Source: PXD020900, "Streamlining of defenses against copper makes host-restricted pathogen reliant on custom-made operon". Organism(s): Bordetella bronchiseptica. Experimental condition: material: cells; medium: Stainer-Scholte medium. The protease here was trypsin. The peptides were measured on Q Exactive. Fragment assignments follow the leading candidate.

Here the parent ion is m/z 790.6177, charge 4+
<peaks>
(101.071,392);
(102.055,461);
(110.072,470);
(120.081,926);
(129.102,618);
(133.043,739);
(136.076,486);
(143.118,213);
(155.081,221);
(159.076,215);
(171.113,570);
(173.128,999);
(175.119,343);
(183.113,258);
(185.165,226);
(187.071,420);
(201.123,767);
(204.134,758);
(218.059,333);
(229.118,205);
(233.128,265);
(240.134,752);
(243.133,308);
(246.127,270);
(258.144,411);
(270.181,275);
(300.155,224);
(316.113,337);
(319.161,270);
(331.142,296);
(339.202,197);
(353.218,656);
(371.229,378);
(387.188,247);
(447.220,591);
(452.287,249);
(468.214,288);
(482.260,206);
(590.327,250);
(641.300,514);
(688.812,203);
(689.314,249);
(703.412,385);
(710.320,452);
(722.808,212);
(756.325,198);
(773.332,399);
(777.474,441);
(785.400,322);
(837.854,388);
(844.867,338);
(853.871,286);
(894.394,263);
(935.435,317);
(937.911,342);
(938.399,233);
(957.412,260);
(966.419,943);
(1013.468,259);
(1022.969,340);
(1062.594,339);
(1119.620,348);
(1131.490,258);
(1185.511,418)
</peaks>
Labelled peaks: {"966.419": "y19^2", "204.134": "y2", "240.134": "internal GVT-H2O", "133.043": "C(cam) immonium", "353.218": "b4-H2O", "129.102": "y1-H2O", "447.220": "y5", "171.113": "b2", "641.300": "y7", "110.072": "H immonium", "102.055": "E immonium", "1185.511": "y12", "258.144": "internal GVT", "773.332": "y15^2", "101.071": "Q immonium", "837.854": "y16^2", "371.229": "b4", "937.911": "y18^2", "1022.969": "y20^2", "316.113": "internal EGE", "785.400": "b8", "331.142": "internal LGC[+57.0215]", "270.181": "b3", "319.161": "y3", "894.394": "y17^2", "957.412": "y19-H2O^2", "1013.468": "y10", "1131.490": "y22^2", "452.287": "b5-H2O", "387.188": "internal TVEG", "300.155": "internal GEL", "143.118": "a2", "722.808": "y14^2", "756.325": "y8"}
Top hit: LGVTVEGELGC[+57.0215]LGSLETMQGDKEDGHGADGK [near certain]
PTMs: carbamidomethylation on C11
Molecular formula: C129H211N37O51S2
Theoretical neutral mass: 3158.4496 Da
Protein match: Fructose-1,6-bisphosphate aldolase (fba, A0ABR4R8W4)
Position in protein: 135-165
Observed mass: 3158.442 Da